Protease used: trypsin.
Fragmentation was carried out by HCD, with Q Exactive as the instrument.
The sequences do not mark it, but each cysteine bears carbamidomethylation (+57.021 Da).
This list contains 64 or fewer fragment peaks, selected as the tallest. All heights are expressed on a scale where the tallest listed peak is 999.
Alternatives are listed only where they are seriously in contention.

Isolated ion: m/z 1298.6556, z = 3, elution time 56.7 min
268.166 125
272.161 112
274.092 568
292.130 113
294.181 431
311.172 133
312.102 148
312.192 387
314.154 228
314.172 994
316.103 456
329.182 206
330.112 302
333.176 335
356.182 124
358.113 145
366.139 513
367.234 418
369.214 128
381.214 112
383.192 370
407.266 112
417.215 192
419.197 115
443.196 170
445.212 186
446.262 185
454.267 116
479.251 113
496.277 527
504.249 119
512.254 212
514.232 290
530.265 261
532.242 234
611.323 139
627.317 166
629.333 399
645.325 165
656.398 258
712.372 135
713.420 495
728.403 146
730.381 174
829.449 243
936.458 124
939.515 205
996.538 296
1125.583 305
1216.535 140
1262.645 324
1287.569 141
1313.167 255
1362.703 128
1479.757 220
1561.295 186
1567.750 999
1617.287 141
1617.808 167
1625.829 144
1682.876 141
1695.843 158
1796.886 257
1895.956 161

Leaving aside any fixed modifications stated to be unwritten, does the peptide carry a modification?
Negative.

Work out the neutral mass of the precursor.
First m/z − 1.00728, then × 3: 3892.945 Da.

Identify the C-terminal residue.
K (lysine).

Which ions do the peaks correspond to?
- 333.176: y3 +ADK
- 446.262: y4 +I
- 656.398: y6 +PL
- 713.420: y7 +G
- 939.515: y9 +PE
- 996.538: y10 +G
- 1125.583: y11 +E
- 1567.750: y15
- 1695.843: y16 +K
- 1796.886: y17 +T
- 1895.956: y18 +V
- 1262.645: y24++
- 1313.167: y25++ +T
- 1362.703: y26++ +V
- 1479.757: y28++ +SF
- 1561.295: y29++ +Y
- 314.172: b3 +ALE
- 445.212: b4 +M
- 532.242: b5 +S
- 645.325: b6 +L
- 936.458: b8 +QY
- 514.232: b5-H2O
- 627.317: b6-H2O
- 417.215: a4
- 504.249: a5
- 268.166: internal GPL
- 292.130: internal QY
- 294.181: internal TPL-H2O
- 311.172: internal SLQ-H2O
- 312.192: internal TPL
- 329.182: internal SLQ
- 419.197: internal TSMV
- 530.265: internal PLTSM
- 629.333: internal PLTSMV

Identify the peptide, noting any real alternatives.
ALEMSLQYSFVTPLTSMVVTKPETDEGPEGPLIADK, high

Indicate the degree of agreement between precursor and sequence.
Error +2.1 ppm vs. calculated m/z 1298.6528.

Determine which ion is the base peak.
The signal at m/z 1567.750 corresponds to y15, namely the last 15 residues (PETDEGPEGPLIADK), charge 1+.

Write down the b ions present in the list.
b3, b4, b5, b6 and b8.